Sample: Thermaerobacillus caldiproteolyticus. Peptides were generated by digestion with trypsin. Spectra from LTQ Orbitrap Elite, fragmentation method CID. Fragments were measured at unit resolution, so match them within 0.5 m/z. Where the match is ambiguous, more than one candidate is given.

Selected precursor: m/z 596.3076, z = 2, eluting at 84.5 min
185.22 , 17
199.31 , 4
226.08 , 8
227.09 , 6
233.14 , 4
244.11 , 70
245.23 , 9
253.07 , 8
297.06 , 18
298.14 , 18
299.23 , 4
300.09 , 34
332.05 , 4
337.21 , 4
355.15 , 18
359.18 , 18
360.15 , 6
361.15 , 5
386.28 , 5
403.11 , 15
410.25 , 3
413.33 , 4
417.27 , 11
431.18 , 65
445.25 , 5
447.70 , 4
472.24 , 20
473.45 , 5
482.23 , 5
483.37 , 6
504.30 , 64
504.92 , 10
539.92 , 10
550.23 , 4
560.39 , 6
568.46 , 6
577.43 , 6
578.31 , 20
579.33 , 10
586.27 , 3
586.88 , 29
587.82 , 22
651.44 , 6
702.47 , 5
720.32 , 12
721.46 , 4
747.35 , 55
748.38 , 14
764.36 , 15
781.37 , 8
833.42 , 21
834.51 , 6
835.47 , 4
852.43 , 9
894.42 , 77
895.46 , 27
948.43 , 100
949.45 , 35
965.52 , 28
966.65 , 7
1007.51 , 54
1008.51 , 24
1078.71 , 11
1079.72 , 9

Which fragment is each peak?
244.11: y2 +PK
359.18: y3 +D
472.24: y4 +I
747.35: y6 +C[Carbamidomethyl]D
894.42: y7 +F
447.70: y7++
1007.51: y8 +L
504.30: y8++
539.92: y9++ +A
185.22: b2 +IA
445.25: b4 +LF
720.32: b6 +C[Carbamidomethyl]D
833.42: b7 +I
948.43: b8 +D
226.08: y2-H2O
702.47: b6-H2O
417.27: a4
360.15: y3 M+1
721.46: b6 M+1
748.38: y6 M+1
834.51: b7 M+1
895.46: y7 M+1
949.45: b8 M+1
1008.51: y8 M+1

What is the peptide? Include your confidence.
IALFC[Carbamidomethyl]DIDPK (confidence 0.99)

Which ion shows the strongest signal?
Peak m/z 948.43 -> b8: the first 8 residues (IALFCDID), charge 1+.

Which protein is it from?
CTP synthase (pyrG, A0A7W0BXX7), residues 225 to 234.

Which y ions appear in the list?
y2, y3, y4, y6, y7, y8 and y9.

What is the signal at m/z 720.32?
You are looking at b6 at m/z 720.32, which corresponds to the first 6 residues (IALFCD), charge 1+.